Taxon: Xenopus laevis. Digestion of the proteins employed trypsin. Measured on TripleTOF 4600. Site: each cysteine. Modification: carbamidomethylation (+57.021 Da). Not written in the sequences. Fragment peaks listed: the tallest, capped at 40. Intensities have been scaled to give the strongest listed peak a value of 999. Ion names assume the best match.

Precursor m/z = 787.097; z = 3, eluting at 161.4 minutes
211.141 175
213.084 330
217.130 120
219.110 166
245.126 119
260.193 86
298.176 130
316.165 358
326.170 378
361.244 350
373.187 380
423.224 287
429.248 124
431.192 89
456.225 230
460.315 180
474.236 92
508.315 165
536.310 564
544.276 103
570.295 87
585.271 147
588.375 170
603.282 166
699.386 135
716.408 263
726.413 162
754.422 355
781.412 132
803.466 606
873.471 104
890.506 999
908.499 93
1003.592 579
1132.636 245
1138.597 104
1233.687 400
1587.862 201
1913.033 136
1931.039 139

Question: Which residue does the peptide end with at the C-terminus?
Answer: Lysine (K)

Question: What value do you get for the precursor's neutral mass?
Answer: The m/z less the proton mass (1.00728), all multiplied by 3, is 2358.269 Da.

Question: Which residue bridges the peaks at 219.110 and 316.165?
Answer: With a residue mass of 97.053, proline (P) matches the gap of 97.055.

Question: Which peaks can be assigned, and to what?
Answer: 260.193 = y2, 361.244 = y3, 460.315 = y4, 588.375 = y5, 803.466 = y7, 890.506 = y8, 1003.592 = y9, 1132.636 = y10, 1233.687 = y11, 1931.039 = y17, 219.110 = b2, 316.165 = b3, 429.248 = b4, 754.422 = b7, 873.471 = y8-NH3, 1587.862 = y14-H2O, 1913.033 = y17-H2O, 781.412 = prec-NH3+++, 326.170 = LPD internal, 373.187 = PFQ internal, 423.224 = PLPD internal, 431.192 = SSQQ internal, 474.236 = PFQT internal, 536.310 = PLPDI internal, 570.295 = PDIPF internal, 603.282 = PFQTE internal

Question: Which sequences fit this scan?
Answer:
* AFPLPDIPFQTELSSQQVTLK 0.99

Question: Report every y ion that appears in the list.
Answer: y2, y3, y4, y5, y7, y8, y9, y10, y11 and y17.

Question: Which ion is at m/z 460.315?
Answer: m/z 460.315 is due to y4, that is, the last 4 residues (VTLK), charge 1+.

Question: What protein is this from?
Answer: Cytochrome c oxidase subunit 4 (XELAEV_18046381mg, A0A974H0J7), residues 48 to 68 (shared; other genes: 1).